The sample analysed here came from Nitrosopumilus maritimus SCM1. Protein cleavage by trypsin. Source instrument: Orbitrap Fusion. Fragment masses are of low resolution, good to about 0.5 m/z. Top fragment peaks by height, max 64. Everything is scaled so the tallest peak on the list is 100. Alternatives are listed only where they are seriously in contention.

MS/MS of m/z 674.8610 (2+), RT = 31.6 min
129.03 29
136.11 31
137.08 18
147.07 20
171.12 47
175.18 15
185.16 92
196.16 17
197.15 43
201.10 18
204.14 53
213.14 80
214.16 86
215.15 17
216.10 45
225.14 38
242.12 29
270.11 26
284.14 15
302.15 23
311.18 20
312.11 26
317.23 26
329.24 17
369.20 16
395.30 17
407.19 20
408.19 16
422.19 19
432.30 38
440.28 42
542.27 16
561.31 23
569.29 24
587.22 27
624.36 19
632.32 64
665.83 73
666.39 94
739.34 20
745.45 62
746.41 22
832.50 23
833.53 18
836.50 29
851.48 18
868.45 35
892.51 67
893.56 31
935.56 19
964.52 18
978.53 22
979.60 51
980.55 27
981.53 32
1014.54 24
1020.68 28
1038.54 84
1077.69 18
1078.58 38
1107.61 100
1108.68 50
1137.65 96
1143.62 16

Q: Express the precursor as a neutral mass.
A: The calculation (m/z − 1.00728) × 2 returns 1347.707 Da.

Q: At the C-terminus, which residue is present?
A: Lysine, i.e. K.

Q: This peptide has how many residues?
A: 12 residues long.

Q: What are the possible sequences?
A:
  QLSQFLAEDIGK	0.99

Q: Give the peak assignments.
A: y1 (147.07), y2 (204.14), y3 (317.23), y4 (432.30), y5 (561.31), y6 (632.32), y7 (745.45), y8 (892.51), y9 (1020.68), y10 (1107.61), b2 (242.12), b3 (329.24), y1-H2O (129.03), b2-NH3 (225.14), b3-H2O (311.18), b3-NH3 (312.11), b4-NH3 (440.28), b5-NH3 (587.22), b9-H2O (1014.54), a2 (214.16), p-H2O^2 (665.83), y7 M+1 (746.41), y8 M+1 (893.56), y10 M+1 (1108.68)

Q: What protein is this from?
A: Nicotinate-nucleotide pyrophosphorylase [carboxylating] (Nmar_1237, A9A1F4), residues 9 to 20.

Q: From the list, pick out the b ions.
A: b2 and b3.